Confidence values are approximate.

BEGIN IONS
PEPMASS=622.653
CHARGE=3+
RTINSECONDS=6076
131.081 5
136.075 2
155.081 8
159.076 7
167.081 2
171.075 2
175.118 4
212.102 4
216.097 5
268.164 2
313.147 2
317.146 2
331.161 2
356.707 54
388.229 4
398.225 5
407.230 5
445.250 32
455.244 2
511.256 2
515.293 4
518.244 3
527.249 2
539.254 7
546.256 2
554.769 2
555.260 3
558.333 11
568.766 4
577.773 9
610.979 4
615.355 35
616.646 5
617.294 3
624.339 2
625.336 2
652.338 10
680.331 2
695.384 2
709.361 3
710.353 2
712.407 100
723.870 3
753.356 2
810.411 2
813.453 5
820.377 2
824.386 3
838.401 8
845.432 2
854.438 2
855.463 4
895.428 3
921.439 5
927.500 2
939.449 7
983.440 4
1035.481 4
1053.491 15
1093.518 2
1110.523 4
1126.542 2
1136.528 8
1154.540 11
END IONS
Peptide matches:
  ASATAHIGETNTPGLGGK(+27.99)R (prob. 90%)
Mods: formylation on K18
Elemental formula: C77H128N26O28
Calculated mass: 1864.9391 Da
Matched intensity: 89%
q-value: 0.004
Residues the ladder does not order: A1-S2, A3-T4, A5-H6, G17-K18
Matched peaks: a2 = 131.081; internal PG = 155.081; b2 = 159.076; y1 = 175.118; b3-H2O = 212.102; internal TN = 216.097; internal PGL = 268.164; b4-H2O = 313.147; internal TNT = 317.146; b4 = 331.161; y7^2 = 356.707; y3 = 388.229; y8-H2O^2 = 398.225; y8^2 = 407.230; y4 = 445.250; y9-H2O^2 = 455.244; b11-H2O^2 = 518.244; b11^2 = 527.249; b6 = 539.254; y5 = 558.333; b12-H2O^2 = 568.766; b12^2 = 577.773; y6 = 615.355; prec-H2O^3 = 616.646; b13-H2O^2 = 617.294; a7 = 624.339; b7 = 652.338; y7-NH3 = 695.384; b8 = 709.361; y7 = 712.407; y14-H2O^2 = 723.870; y16-NH3^2 = 810.411; y8 = 813.453; b9 = 838.401; y17-H2O^2 = 845.432; y17^2 = 854.438; b10-H2O = 921.439; y9 = 927.500; b10 = 939.449; b11-H2O = 1035.481; b11 = 1053.491; a12 = 1126.542; b12-H2O = 1136.528; b12 = 1154.540

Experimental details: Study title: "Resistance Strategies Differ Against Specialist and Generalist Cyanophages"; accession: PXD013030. Sample conditions: organism: Synechococcus; treatment: cyanophage infection. For digestion, trypsin was used. Instrument used: Q Exactive. Fragmentation used: HCD.